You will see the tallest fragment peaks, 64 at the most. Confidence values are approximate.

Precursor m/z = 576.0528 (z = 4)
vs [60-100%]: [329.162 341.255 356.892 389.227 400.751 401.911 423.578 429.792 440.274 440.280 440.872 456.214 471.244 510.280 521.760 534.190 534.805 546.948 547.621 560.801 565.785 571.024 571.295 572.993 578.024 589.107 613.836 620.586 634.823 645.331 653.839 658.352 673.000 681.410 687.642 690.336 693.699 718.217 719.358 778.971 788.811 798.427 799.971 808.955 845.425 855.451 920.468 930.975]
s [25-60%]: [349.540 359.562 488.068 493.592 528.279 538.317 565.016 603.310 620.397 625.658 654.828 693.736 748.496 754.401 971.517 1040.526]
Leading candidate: YLRSQFSLTNGMYPHKLVF
Estimated probability: 60%
Other possibilities: other (40%)
Measured neutral mass: 2300.182 Da
Marked peaks:
603.310,y10^2
645.331,y11-17^2
653.839,y11^2

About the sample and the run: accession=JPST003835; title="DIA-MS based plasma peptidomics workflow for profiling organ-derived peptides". Sample source (organism): Mus musculus. Was there a digestion step? No, the peptides were measured without protease treatment. For these measurements the instrument was timsTOF HT.